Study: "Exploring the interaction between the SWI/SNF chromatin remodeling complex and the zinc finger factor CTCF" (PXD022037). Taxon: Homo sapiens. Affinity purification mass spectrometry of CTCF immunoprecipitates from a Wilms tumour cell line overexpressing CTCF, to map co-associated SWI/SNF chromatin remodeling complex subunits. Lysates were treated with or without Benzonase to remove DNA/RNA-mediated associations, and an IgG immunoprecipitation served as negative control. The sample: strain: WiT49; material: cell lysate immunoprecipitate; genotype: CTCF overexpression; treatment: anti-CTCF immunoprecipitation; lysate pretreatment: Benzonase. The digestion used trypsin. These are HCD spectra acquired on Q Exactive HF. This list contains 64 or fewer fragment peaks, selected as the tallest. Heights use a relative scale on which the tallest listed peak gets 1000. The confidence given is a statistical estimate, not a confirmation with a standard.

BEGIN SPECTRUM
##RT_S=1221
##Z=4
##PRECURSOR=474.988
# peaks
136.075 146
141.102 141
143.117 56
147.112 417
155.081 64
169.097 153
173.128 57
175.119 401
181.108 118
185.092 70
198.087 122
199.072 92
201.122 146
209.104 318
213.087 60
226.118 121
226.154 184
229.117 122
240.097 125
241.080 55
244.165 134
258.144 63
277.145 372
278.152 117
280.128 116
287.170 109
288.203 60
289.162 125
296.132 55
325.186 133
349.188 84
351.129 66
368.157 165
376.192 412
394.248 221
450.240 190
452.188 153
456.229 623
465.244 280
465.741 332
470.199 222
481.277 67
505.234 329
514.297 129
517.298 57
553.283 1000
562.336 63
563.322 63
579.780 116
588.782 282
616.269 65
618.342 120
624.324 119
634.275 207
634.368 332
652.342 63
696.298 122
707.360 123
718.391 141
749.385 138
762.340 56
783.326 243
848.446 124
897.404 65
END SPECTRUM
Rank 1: HASSSPESPKPAPAPGSHR (firm, 99%)
Modifications: none
Share of listed intensity explained: 43%
Bond coverage: 10 of 18
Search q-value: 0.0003
Protein's organism: Homo sapiens
Residues whose order the peaks leave open: H1-A2, P6-E7, P9-A12, G16-H18
Interpreted peaks: 175.119 [y1]; 181.108 [a2]; 209.104 [b2]; 226.118 [internal APG]; 277.145 [y5^2+]; 296.132 [b3]; 394.248 [internal PKPA]; 452.188 [b5-H2O]; 456.229 [y4]; 470.199 [b5]; 553.283 [y5]; 562.336 [internal PKPAPA]; 579.780 [b12-H2O^2+]; 588.782 [b12^2+]; 624.324 [y6]; 696.298 [b7]; 749.385 [y15-NH3^2+]; 783.326 [b8]